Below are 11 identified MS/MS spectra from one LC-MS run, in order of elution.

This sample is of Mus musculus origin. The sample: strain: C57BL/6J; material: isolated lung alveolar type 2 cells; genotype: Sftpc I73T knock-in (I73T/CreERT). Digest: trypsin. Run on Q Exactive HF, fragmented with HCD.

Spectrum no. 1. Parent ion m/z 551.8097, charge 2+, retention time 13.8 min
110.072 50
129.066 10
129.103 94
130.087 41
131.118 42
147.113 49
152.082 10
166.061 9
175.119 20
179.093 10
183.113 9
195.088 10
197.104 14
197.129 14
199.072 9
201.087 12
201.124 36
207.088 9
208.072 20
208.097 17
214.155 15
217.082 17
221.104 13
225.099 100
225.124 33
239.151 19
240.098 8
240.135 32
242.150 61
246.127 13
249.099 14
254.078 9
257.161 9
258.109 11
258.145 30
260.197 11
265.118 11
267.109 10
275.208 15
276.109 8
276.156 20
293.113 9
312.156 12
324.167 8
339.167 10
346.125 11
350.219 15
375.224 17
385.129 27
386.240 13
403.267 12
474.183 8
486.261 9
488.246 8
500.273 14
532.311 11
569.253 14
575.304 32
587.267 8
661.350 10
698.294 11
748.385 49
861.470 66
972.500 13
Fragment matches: 129.103 [y1-H2O], 130.087 [y1-NH3], 147.113 [y1], 214.155 [a2], 225.124 [b2-NH3], 242.150 [b2], 258.145 [y4-NH3++], 275.208 [y2], 346.125 [int(SEE)], 386.240 [y3-NH3], 403.267 [y3], 474.183 [int(SEEQ)], 486.261 [y8-H2O++], 532.311 [y4], 661.350 [y5], 748.385 [y6], 861.470 [y7], 972.500 [y8-NH3]
Best candidate: IQLSEEQKK (99%)
Calculated mass: 1101.6030 Da

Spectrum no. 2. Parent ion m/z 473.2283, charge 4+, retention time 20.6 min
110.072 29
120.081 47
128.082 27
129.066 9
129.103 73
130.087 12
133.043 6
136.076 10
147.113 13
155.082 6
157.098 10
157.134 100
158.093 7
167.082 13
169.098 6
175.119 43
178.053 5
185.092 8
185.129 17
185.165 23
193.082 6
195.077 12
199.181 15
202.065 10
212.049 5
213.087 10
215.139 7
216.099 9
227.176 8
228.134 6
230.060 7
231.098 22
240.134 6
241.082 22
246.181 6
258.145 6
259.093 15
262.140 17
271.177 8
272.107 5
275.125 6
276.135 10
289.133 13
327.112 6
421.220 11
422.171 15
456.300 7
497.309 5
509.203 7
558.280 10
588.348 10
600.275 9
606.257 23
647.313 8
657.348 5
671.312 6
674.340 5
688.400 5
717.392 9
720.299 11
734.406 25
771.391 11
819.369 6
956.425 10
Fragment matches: 110.072 [Imm-H], 133.043 [Imm-C(cam)], 157.134 [a2], 185.129 [b2], 262.140 [y2], 421.220 [int(PSVH)], 422.171 [y3], 509.203 [y4], 558.280 [int(PSVHH)], 606.257 [y5], 657.348 [int(PSVHHV)], 720.299 [y6], 819.369 [y7], 956.425 [y8]
Best candidate: AIEEAPSVHHVNPSC[Carbamidomethyl]KD (99%)
Calculated mass: 1888.8738 Da

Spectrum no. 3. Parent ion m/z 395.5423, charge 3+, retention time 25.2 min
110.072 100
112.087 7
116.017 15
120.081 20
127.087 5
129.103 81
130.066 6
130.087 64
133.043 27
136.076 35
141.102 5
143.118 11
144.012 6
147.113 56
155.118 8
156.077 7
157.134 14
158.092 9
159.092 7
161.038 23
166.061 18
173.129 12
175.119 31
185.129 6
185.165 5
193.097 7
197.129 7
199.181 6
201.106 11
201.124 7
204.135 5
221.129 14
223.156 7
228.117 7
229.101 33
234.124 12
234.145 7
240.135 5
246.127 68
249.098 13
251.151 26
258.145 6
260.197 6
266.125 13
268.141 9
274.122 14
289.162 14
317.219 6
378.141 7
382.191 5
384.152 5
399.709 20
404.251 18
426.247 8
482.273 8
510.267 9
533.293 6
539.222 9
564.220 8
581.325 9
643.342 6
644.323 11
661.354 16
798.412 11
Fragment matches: 110.072 [Imm-H], 129.103 [y1-H2O], 130.087 [y1-NH3], 133.043 [a1], 147.113 [y1], 223.156 [int(IH-CO)], 246.127 [a2], 251.151 [int(IH)], 258.145 [y5-H2O++], 260.197 [y2], 266.125 [int(HQ)], 274.122 [b2], 317.219 [y3], 399.709 [y7++], 404.251 [y4], 533.293 [y5], 643.342 [y6-H2O], 644.323 [y6-NH3], 661.354 [y6], 798.412 [y7]
Best candidate: C[Carbamidomethyl]IIHQESGLK (99%)
Calculated mass: 1183.6019 Da

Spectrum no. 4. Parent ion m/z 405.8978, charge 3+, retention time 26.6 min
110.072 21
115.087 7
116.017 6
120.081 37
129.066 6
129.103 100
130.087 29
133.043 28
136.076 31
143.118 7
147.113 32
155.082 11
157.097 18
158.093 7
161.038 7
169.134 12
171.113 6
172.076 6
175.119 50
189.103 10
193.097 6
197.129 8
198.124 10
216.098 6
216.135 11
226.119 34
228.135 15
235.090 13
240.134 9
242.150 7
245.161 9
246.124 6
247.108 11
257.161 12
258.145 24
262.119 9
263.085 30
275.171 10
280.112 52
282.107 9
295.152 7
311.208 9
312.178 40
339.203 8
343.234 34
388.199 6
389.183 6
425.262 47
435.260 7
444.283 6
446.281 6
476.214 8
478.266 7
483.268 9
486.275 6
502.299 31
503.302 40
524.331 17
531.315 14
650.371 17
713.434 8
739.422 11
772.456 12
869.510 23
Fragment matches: 129.103 [y1-H2O], 130.087 [y1-NH3], 147.113 [y1], 343.234 [y3], 435.260 [y9++], 444.283 [y4], 531.315 [y5], 772.456 [y8], 869.510 [y9]
Best candidate: MSKPGAISTPVK (90%)
Calculated mass: 1214.6693 Da
Probable second peptide in the scan: SPQYSQVIHR/3 at m/z 405.55, with 175.119 [y1], 312.178 [y2], 425.262 [y3], 476.214 [b4], 524.331 [y4], 739.422 [y6]

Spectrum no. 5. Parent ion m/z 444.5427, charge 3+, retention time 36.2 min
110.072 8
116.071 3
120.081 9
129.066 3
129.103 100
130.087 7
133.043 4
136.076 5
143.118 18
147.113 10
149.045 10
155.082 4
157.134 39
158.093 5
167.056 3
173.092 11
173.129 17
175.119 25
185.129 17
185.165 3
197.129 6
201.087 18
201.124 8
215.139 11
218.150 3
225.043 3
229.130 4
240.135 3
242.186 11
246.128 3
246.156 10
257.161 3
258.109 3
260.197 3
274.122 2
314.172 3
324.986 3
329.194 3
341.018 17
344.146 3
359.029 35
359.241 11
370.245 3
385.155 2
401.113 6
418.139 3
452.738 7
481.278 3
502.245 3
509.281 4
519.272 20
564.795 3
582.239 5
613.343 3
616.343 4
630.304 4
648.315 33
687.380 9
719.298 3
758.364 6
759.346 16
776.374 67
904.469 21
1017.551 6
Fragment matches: 110.072 [Imm-H], 129.103 [y1-H2O], 130.087 [y1-NH3], 133.043 [Imm-C(cam)], 143.118 [a2], 147.113 [y1], 242.186 [a3], 582.239 [y5], 719.298 [y6]
Best candidate: GIVEDVHC[Carbamidomethyl]GSMK (90%)
Calculated mass: 1330.6010 Da
Probable second peptide in the scan: LAELKQEC[Carbamidomethyl]LAR/3 at m/z 444.24, with 175.119 [y1], 185.129 [b2], 246.156 [y2], 314.172 [b3], 359.241 [y3], 519.272 [y4], 648.315 [y5], 776.374 [y6], 904.469 [y7], 1017.551 [y8]

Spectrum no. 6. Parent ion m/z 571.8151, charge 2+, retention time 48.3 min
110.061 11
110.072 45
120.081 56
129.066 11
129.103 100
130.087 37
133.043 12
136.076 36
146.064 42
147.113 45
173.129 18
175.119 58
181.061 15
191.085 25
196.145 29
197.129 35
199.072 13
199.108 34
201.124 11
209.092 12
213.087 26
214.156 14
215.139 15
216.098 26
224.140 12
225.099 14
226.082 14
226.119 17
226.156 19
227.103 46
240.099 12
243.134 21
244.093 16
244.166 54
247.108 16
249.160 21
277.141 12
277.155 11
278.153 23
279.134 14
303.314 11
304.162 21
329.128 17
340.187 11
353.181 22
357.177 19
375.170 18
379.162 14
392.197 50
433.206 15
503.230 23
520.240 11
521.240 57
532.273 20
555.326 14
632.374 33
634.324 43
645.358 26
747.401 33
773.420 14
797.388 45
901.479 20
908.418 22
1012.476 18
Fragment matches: 175.119 [y1], 214.156 [a2], 224.140 [b2-H2O], 304.162 [y2], 353.181 [b3-NH3], 433.206 [y3], 532.273 [y4], 645.358 [y5], 773.420 [y6], 901.479 [y7]
Best candidate: QLQQLVEER (90%)
Calculated mass: 1141.6091 Da
Probable second peptide in the scan: MSQYLENMK/2 at m/z 572.27, with 147.113 [y1], 278.153 [y2], 392.197 [y3], 521.240 [y4], 634.324 [y5], 797.388 [y6], 1012.476 [y8]

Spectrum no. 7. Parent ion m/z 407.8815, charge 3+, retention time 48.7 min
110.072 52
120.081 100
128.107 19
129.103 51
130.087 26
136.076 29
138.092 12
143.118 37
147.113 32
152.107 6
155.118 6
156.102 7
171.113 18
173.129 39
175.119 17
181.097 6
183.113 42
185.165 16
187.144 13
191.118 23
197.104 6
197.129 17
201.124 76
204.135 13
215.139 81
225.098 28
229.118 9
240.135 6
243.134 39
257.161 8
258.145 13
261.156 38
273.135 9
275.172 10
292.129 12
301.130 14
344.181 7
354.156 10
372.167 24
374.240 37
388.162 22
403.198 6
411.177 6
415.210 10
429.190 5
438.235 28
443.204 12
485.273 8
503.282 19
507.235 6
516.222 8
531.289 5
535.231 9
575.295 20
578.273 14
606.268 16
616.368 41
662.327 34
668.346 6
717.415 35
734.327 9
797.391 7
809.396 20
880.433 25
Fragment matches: 110.072 [Imm-H], 120.081 [Imm-F], 129.103 [y1-H2O], 130.087 [y1-NH3], 136.076 [Imm-Y], 138.092 [y2++], 147.113 [y1], 215.139 [a2], 243.134 [b2], 257.161 [y2-H2O], 258.145 [y2-NH3], 275.172 [y2], 354.156 [int(FSH-H2O)], 372.167 [int(FSH)], 388.162 [int(SHY)], 429.190 [int(HYQ)], 438.235 [y3], 443.204 [int(AFSH)], 516.222 [int(SHYQ)], 535.231 [int(FSHY)], 575.295 [y4], 662.327 [y5], 809.396 [y6], 880.433 [y7]
Best candidate: LEVAFSHYQK (99%)
Calculated mass: 1220.6190 Da

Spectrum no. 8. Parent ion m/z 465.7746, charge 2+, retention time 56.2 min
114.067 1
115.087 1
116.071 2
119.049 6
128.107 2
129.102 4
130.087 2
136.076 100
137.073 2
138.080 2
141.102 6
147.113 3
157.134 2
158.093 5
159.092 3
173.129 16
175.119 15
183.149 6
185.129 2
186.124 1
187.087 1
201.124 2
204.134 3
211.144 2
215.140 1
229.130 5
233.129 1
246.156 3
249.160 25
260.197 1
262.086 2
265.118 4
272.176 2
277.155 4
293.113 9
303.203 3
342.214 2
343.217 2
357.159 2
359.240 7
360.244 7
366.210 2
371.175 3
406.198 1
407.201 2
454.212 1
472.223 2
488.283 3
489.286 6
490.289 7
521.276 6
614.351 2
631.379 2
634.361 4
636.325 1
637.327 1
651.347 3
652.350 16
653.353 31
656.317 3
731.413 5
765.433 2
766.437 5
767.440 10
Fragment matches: 129.102 [y1-H2O], 130.087 [y1-NH3], 147.113 [y1], 159.092 [Imm-W], 186.124 [y2-H2O], 204.134 [y2], 272.176 [a2], 303.203 [y3], 614.351 [y6-NH3], 631.379 [y6], 766.437 [b7-H2O]
Best candidate: LWQTVVGK (90%)
Calculated mass: 929.5335 Da

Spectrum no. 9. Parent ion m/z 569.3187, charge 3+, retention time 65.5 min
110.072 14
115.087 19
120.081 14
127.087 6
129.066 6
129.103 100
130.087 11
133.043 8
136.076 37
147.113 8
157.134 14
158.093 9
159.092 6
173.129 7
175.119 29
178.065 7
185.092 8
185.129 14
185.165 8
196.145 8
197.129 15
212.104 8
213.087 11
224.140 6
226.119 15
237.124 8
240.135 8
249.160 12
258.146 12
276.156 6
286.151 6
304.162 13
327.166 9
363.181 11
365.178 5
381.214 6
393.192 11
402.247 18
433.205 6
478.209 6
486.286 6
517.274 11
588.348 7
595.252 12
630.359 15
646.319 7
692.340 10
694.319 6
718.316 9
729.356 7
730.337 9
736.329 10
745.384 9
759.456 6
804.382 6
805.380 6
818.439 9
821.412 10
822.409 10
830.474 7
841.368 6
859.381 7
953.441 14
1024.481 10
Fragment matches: 110.072 [Imm-H], 158.093 [y1-NH3], 175.119 [y1], 224.140 [b2-H2O], 286.151 [y2-NH3], 402.247 [y3], 517.274 [y4], 630.359 [y5], 830.474 [y7]
Best candidate: QLLQHQQSILDVQR (90%)
Calculated mass: 1704.9271 Da

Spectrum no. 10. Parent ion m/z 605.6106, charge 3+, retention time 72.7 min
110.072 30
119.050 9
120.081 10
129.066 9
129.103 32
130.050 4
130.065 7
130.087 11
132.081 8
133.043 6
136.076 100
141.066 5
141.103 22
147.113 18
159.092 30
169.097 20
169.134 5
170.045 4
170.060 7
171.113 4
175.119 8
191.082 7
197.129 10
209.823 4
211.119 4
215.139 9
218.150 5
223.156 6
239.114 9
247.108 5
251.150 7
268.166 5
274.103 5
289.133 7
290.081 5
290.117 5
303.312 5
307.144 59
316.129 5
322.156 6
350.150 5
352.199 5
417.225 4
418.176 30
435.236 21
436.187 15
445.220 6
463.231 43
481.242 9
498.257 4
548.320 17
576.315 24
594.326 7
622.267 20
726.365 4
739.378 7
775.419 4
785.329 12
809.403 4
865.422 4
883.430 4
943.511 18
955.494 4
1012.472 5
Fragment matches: 110.072 [Imm-H], 129.103 [y1-H2O], 130.087 [y1-NH3], 133.043 [Imm-C(cam)], 136.076 [Imm-Y], 147.113 [y1], 159.092 [Imm-W], 211.119 [int(TH-CO)], 215.139 [a2], 223.156 [int(HI-CO)], 239.114 [int(TH)], 251.150 [int(HI)], 274.103 [int(SGE)], 289.133 [y2-H2O], 290.081 [int(EC[Carbamidomethyl])], 290.117 [y2-NH3], 307.144 [y2], 316.129 [int(WE)], 322.156 [int(YW-CO)], 350.150 [int(YW)], 352.199 [int(LTH)], 418.176 [y3-H2O], 436.187 [y3], 463.231 [b4-H2O], 481.242 [b4], 576.315 [b5-H2O], 594.326 [b5], 622.267 [y4], 739.378 [b6-H2O], 785.329 [y5], 883.430 [b8-H2O], 1012.472 [b9-H2O]
Best candidate: ELTHIYSGEYWEC[Carbamidomethyl]K (99%)
Calculated mass: 1813.7981 Da

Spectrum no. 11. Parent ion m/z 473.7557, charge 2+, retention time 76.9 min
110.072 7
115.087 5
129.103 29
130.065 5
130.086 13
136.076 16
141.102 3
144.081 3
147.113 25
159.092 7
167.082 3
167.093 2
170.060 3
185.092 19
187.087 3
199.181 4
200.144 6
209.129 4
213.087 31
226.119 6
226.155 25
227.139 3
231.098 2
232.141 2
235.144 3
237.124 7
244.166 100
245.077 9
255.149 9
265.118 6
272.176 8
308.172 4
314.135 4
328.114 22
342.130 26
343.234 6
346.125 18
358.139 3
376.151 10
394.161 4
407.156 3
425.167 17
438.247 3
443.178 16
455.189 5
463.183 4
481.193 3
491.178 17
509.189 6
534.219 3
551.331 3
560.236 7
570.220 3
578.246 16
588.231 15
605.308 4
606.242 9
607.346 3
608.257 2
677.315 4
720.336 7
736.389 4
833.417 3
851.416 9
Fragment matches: 199.181 [a2], 232.141 [y2], 605.308 [y5], 720.336 [y6], 833.417 [y7]
Best candidate: ILDLMEGR (90%)
Calculated mass: 945.4954 Da